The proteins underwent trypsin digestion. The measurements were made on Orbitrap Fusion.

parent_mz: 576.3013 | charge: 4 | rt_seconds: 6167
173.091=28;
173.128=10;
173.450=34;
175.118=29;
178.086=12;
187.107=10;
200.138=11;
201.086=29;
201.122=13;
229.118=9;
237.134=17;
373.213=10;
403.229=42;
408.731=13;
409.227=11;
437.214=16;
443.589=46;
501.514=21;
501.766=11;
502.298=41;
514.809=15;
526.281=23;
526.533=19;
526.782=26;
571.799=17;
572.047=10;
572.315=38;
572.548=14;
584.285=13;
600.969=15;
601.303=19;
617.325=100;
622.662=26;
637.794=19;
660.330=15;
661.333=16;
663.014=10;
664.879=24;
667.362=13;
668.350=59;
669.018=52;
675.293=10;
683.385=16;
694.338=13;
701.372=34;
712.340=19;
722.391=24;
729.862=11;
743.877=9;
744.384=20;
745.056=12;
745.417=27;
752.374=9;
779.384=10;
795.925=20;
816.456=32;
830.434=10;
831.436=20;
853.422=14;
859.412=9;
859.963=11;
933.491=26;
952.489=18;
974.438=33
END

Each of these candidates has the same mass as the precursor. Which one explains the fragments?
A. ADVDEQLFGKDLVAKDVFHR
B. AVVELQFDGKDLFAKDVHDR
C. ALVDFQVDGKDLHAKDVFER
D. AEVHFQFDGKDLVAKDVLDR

D

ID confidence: 99%
Peak labels:
| m/z | ion |
|---|---|
| 173.091 | a2 |
| 175.118 | y1 |
| 200.138 | AK internal |
| 201.086 | b2 |
| 201.122 | EV-CO internal |
| 229.118 | EV internal |
| 237.134 | VH internal |
| 373.213 | y6²⁺ |
| 403.229 | y3 |
| 408.731 | y7²⁺ |
| 437.214 | b4 |
| 443.589 | y12³⁺ |
| 501.514 | y17⁴⁺ |
| 501.766 | y17⁴⁺ 13C |
| 502.298 | y4 |
| 514.809 | y9²⁺ |
| 526.281 | y18⁴⁺ |
| 526.533 | y18⁴⁺ 13C |
| 526.782 | y18⁴⁺ 13C2 |
| 571.799 | p-H2O⁴⁺ |
| 572.047 | p-NH3⁴⁺ |
| 572.315 | y10²⁺ |
| 584.285 | b5 |
| 600.969 | b16³⁺ |
| 601.303 | b16³⁺ 13C |
| 617.325 | y5 |
| 622.662 | y16³⁺ |
| 637.794 | b11²⁺ |
| 664.879 | y12²⁺ |
| 668.350 | y17³⁺ |
| 694.338 | b12²⁺ |
| 701.372 | y18³⁺ |
| 712.340 | b6 |
| 722.391 | y13²⁺ |
| 743.877 | b13²⁺ |
| 744.384 | y19³⁺ |
| 745.417 | y6 |
| 779.384 | b14²⁺ |
| 795.925 | y14²⁺ |
| 816.456 | y7 |
| 859.412 | b7 |
| 859.963 | y15²⁺ |
| 933.491 | y16²⁺ |
| 974.438 | b8 |